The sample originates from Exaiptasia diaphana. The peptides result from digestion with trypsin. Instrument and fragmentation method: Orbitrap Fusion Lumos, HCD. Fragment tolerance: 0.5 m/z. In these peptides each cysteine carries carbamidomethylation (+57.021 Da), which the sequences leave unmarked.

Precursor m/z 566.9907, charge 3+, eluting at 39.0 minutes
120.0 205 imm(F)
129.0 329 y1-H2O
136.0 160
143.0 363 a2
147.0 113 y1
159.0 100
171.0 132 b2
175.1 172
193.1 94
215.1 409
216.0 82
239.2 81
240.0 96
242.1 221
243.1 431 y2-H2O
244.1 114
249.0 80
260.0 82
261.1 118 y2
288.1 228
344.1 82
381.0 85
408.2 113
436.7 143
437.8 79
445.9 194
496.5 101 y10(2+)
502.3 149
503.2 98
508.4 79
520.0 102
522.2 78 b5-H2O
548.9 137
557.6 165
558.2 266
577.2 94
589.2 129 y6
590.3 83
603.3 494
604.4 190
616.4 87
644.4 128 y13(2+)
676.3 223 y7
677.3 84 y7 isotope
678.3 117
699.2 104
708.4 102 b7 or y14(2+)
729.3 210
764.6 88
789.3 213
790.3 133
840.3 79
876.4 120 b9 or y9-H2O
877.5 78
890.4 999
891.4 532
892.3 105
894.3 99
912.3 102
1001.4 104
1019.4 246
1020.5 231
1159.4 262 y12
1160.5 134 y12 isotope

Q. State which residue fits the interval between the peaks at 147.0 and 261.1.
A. It works out to 114.1, which fits asparagine (N) (residue mass 114.0).

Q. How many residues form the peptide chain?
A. The peptide is 17 residues long.

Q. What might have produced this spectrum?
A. AVIQKPAPAFSGTAVNK
Confidence in the match: confident, 99%

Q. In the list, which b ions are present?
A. b2.

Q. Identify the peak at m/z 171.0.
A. Peak m/z 171.0 -> b2: the first 2 residues (AV), charge 1+.